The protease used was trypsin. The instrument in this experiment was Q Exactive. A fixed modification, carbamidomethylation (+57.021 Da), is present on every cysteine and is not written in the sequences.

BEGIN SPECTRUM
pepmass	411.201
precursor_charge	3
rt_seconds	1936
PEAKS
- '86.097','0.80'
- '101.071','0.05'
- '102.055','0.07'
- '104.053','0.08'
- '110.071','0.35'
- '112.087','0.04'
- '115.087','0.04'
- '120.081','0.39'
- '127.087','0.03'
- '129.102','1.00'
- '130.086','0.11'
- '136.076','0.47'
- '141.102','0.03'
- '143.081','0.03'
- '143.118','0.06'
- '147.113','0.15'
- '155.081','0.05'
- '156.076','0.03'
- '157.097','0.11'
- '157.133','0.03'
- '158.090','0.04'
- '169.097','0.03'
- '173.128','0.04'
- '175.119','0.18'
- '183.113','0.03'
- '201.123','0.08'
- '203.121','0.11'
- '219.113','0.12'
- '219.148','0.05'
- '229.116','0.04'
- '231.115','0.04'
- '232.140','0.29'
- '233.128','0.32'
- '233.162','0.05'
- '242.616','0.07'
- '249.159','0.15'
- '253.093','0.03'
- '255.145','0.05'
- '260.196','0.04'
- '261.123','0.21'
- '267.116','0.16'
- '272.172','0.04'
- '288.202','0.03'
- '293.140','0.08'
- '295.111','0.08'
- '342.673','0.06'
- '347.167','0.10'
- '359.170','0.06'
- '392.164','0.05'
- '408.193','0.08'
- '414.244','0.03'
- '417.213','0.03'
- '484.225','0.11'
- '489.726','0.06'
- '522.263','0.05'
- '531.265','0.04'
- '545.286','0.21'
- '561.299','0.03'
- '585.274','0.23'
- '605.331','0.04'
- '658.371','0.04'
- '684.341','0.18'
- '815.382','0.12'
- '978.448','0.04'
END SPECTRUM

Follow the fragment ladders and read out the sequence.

Precursor record: m/z 411.201 | charge 3+ | neutral mass 1230.581 Da.

Beginning at water plus a proton (19.018), read the y ions from the C-terminus:
y1 175.119: +156.101 = R
y2 232.140: +57.021 = G
y3 347.167: +115.027 = D
y4 484.225: +137.058 = H
y5 585.274: +101.049 = T
y6 684.341: +99.067 = V
y7 815.382: +131.041 = M
y8 978.448: +163.066 = Y
Subtract the last y ion from the whole peptide (MH+): 253.14 = a gap (could be P + R, in either order)

b ladder (N-terminus first), start = proton (1.007):
b(n) 157.097: +156.090 = a gap (could be R, or G + V, in either order)
b(n) 417.213: +260.116 = a gap (could be L/I + M(+15.99), or P + Y, in either order)

Joining the ladders at b 157.097 and y 978.448: 97.05 = P

From these steps alone: (156.090 Da)PYMVTHDGR.

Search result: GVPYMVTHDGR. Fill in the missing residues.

156.090 = GV (calculated 156.090)
The whole peptide comes to 1230.582 Da, against 1230.581 measured.

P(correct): 99%
Explained peaks: y1 = 175.119, y2 = 232.140, y3 = 347.167, y4 = 484.225, y4^2 = 242.616, y5 = 585.274, y5^2 = 293.140, y6 = 684.341, y6^2 = 342.673, y7 = 815.382, y7^2 = 408.193, y8 = 978.448, y8^2 = 489.726, y9^3 = 359.170, b2 = 157.097, b4 = 417.213, y1-17 = 158.090, a2 = 129.102, VT-28 internal = 173.128, VT-18 internal = 183.113, VT internal = 201.123, MV-28 internal = 203.121, MV internal = 231.115, PY-28 internal = 233.128, HD internal = 253.093, PY internal = 261.123, YM-28 internal = 267.116, YM internal = 295.111, PYM internal = 392.164, imm(M) = 104.053, imm(H) = 110.071, imm(R-17) = 112.087, imm(Y) = 136.076